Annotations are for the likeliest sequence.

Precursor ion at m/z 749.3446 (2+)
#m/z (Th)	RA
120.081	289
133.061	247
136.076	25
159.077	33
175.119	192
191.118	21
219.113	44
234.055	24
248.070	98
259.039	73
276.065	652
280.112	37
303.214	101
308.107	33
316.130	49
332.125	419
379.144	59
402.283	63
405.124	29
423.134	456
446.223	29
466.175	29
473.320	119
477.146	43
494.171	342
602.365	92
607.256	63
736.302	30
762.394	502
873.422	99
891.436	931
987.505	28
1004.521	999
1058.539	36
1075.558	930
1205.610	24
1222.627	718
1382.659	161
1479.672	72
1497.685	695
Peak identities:
imm(F)	120.081
y1	175.119
int FA-28	191.118
int FA	219.113
a2	248.070
b2	276.065
int C(+57.02)F-28	280.112
y2	303.214
int C(+57.02)F	308.107
int C(+57.02)FA	379.144
y3	402.283
b3-18	405.124
b3	423.134
y7(2+)	446.223
a4	466.175
y4	473.320
b4	494.171
y5	602.365
b5	607.256
b6	736.302
y6	762.394
y7-18	873.422
y7	891.436
y8	1004.521
y9-17	1058.539
y9	1075.558
y10-17	1205.610
y10	1222.627
y11	1382.659
parent	1497.685
Top hit: DC(+57.02)FALEC(+57.02)EAVKR [99%]
Mass error: -0.4 ppm
Cleavages seen: 11 of 11
Observed mass: 1496.675 Da
Residues whose order the peaks leave open: none

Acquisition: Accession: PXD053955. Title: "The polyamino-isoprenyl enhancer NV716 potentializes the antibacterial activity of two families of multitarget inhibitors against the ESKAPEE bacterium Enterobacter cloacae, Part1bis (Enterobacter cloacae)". This one is from Enterobacter cloacae. The sample: strain: ATCC 23355; material: cell lysate; extract: streptavidin enrichment of click-labelled proteins. Enzymatic digestion was performed using trypsin. The data come from Q Exactive Plus. Note that fragments of known charge are reported as if singly charged.